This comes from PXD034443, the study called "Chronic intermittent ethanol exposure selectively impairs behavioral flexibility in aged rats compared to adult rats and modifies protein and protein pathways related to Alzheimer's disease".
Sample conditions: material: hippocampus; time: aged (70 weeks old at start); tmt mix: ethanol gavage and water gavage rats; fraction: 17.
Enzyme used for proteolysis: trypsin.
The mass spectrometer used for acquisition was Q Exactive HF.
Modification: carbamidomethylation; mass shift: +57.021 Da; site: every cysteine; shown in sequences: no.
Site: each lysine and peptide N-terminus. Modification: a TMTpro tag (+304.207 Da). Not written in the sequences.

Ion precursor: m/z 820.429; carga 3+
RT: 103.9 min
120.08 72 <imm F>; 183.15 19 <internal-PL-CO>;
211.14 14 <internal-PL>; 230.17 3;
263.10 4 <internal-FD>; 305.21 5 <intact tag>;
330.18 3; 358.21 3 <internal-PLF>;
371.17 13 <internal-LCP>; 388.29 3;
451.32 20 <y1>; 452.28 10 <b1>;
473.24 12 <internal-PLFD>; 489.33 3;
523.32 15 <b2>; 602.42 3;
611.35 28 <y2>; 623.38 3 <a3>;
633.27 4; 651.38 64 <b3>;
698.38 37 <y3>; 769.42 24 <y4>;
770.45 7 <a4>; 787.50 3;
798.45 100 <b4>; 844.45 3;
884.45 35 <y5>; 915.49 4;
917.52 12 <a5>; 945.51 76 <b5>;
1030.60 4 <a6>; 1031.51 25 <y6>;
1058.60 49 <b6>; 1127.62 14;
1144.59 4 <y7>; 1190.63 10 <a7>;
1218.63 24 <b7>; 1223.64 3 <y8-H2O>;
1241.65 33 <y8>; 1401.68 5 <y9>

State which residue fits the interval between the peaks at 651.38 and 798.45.
The gap comes to 147.07. The residue that fits is phenylalanine (F), residue mass 147.07.

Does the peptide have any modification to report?
No modifications to list.

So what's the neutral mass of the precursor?
Applying (m/z − 1.00728) × 3 yields 2458.265 Da.

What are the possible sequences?
FAQFFLCPLFDASCK, 99%

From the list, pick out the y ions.
y1, y2, y3, y4, y5, y6, y7, y8 and y9.

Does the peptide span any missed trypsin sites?
It has none.

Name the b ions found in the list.
b1, b2, b3, b4, b5, b6 and b7.